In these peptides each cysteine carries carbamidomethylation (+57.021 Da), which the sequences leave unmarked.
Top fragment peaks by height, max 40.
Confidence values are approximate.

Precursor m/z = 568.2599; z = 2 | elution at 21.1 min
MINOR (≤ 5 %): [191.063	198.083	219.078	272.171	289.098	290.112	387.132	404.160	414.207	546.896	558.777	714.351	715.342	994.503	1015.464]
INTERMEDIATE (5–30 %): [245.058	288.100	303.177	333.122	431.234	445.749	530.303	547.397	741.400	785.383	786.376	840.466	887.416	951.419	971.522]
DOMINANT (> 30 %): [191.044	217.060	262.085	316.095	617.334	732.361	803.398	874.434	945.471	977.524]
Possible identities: {"[Carbamyl]-M[Oxidation]AAADSVQQR": "99%"}
Modified residues: carbamylation on the N-terminus and oxidation on M1 | Precursor error: -3.1 ppm | Cleavages seen: 8 of 9 | Protein match: Serine/arginine repetitive matrix protein 1 (SRRM1, Q8IYB3) | Location: 473-482 | Protein's organism: Homo sapiens | Precursor neutral mass: 1134.505 Da
Peaks accounted for: 803.40 y7, 945.47 y9, 732.36 y6, 262.09 b2, 617.33 y5, 874.43 y8, 333.12 b3, 431.23 y3, 530.30 y4, 303.18 y2, 786.38 y7-NH3, 785.38 y7-H2O, 414.21 y3-NH3, 404.16 b4, 714.35 y6-H2O

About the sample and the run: The sample was prepared from Homo sapiens. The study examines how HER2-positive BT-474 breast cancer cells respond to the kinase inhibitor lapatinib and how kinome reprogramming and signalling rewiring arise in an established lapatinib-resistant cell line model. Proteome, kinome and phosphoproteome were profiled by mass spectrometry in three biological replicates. Enzymatic digestion was performed using trypsin. The technique used to fragment the peptides was HCD.